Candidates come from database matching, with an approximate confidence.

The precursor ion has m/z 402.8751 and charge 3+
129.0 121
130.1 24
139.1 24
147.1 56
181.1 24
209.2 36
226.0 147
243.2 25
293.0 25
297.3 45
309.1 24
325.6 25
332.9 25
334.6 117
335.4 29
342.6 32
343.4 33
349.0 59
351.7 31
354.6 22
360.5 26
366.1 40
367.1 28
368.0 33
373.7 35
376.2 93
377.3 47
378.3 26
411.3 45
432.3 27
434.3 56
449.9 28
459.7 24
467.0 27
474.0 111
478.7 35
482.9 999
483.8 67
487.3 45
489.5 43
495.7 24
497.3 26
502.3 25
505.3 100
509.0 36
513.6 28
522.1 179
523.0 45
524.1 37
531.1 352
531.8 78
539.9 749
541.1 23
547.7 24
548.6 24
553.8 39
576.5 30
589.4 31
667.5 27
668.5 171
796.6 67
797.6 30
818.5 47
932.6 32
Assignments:
mz,ion
147.1,y1
376.2,y3
505.3,y4
668.5,y5
334.6,y5^2
796.6,y6
434.3,y7^2
482.9,y8^2
539.9,y9^2
243.2,b2
411.3,b4
531.1,b9^2
487.3,y4-18
226.0,b2-17
797.6,y6 M+1
Interpretation: KNPAKYENDK
P(correct): 99%
Formula: C52H83N15O18
Calculated monoisotopic mass: 1205.6041 Da
Share of listed intensity explained: 61%
Bonds covered: 8 of 9
Protein match: Cytochrome b-c1 complex subunit 8 (Uqcrq, Q7TQ16)
Position in protein: 73-82
Precursor neutral mass: 1205.603 Da
Stretches of unproven order: N8-D9

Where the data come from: The proteins had been digested by trypsin. Fragments were measured at unit resolution, so match them within 0.5 m/z.